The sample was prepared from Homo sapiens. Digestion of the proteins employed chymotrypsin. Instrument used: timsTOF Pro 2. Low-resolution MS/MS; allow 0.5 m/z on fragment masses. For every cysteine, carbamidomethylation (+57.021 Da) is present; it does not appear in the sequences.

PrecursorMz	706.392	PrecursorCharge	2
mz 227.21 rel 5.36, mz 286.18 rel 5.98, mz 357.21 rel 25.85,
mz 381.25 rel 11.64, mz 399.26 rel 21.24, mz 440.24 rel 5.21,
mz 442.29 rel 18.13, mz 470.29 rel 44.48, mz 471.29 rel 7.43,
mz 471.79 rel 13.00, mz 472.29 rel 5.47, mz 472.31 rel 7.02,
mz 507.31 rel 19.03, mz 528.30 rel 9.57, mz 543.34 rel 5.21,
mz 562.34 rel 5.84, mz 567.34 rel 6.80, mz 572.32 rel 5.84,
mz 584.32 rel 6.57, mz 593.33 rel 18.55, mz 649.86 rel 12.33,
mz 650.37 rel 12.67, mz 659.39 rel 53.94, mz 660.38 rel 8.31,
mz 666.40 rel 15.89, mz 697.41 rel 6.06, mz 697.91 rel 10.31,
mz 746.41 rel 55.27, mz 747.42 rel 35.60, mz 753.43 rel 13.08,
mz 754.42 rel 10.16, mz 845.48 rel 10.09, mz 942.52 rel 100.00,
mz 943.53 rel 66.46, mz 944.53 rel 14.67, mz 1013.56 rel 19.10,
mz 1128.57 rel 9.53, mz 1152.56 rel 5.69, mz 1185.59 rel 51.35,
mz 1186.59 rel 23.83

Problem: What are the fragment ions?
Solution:
562.34 → y5
659.39 → y6
746.41 → y7
845.48 → y8
942.52 → y9
471.79 → y9^2+
1013.56 → y10
507.31 → y10^2+
1128.57 → y11
1185.59 → y12
593.33 → y12^2+
649.86 → y13^2+
227.21 → b2
399.26 → b4
470.29 → b5
567.34 → b6
666.40 → b7
753.43 → b8
1152.56 → b12
584.32 → y12-H2O^2+
381.25 → b4-H2O
442.29 → a5
697.41 → precursor-H2O^2+
471.29 → b5 13C
660.38 → y6 13C
943.53 → y9 13C
1186.59 → y12 13C

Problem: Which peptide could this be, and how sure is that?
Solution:
#1 LLGDAPVSPSSQKL - 0.99

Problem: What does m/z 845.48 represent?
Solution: Ion y8 is the peak at m/z 845.48: the last 8 residues (VSPSSQKL), charge 1+.

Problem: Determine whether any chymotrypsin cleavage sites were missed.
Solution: The enzyme failed to cut after L1 and L2, giving a count of 2.

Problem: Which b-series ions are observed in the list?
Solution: b2, b4, b5, b6, b7, b8 and b12.

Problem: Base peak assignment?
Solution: That peak, m/z 942.52, is y9: the last 9 residues (PVSPSSQKL), charge 1+.